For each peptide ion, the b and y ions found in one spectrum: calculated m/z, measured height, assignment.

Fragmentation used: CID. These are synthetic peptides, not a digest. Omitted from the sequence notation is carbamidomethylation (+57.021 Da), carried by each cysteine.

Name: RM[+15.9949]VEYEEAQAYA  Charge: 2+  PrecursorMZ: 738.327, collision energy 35
#1 253.118,4 y2
#2 324.155,2 y3
#3 452.214,2 y4
#4 512.724,2 b8++
#5 523.251,2 y5
#6 532.255,2 b4
#7 576.753,10 b9++
#8 612.272,78 b10++
#9 652.294,1 y6
#10 693.803,100 b11++
#11 695.318,6 b5
#12 781.336,1 y7
#13 824.361,3 b6
#14 953.403,4 b7
#15 1024.440,5 b8
#16 1152.499,11 b9
#17 1223.536,19 b10

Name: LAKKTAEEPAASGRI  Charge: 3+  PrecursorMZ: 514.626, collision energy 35
#1 157.115,3 b3++
#2 173.116,2 y3++
#3 185.128,5 b2
#4 252.150,2 y5++
#5 288.203,2 y2
#6 313.223,1 b3
#7 336.195,100 y7++
#8 345.224,11 y3
#9 371.727,4 b7++
#10 400.717,3 y8++
#11 432.257,41 y4
#12 436.248,21 b8++
#13 441.318,4 b4
#14 465.238,31 y9++
#15 484.774,22 b9++
#16 500.757,4 y10++
#17 503.294,69 y5
#18 542.366,2 b5
#19 555.811,30 b11++
#20 574.331,26 y6
#21 599.327,9 b12++
#22 613.403,3 b6
#23 615.328,8 y12++
#24 671.383,59 y7
#25 679.375,23 y13++
#26 705.889,8 b14++
#27 714.894,12 y14++
#28 742.446,7 b7
#29 800.426,45 y8
#30 871.488,38 b8
#31 929.469,2 y9

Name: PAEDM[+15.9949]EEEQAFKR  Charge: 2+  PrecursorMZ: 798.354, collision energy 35
#1 298.140,16 b3
#2 303.214,16 y2
#3 389.714,2 y6++
#4 413.167,77 b4
#5 450.282,32 y3
#6 454.235,3 y7++
#7 521.319,48 y4
#8 560.202,23 b5
#9 592.274,32 y9++
#10 649.378,100 y5
#11 689.245,25 b6
#12 714.309,68 y11++
#13 749.828,71 y12++
#14 778.421,61 y6
#15 818.287,11 b7
#16 907.463,48 y7
#17 947.330,22 b8
#18 1036.506,43 y8
#19 1075.388,16 b9
#20 1146.426,17 b10
#21 1183.541,85 y9
#22 1293.494,20 b11
#23 1298.568,28 y10
#24 1421.589,23 b12
#25 1427.611,7 y11
#26 1498.648,2 y12

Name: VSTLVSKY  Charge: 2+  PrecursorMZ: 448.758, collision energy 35
#1 182.081,70 y1
#2 187.108,21 b2
#3 288.155,3 b3
#4 305.184,6 y5++
#5 310.176,24 y2
#6 355.708,12 y6++
#7 358.221,21 b7++
#8 397.208,42 y3
#9 401.239,18 b4
#10 496.277,79 y4
#11 500.308,30 b5
#12 587.340,21 b6
#13 609.361,30 y5
#14 710.408,58 y6
#15 715.435,100 b7
#16 797.440,12 y7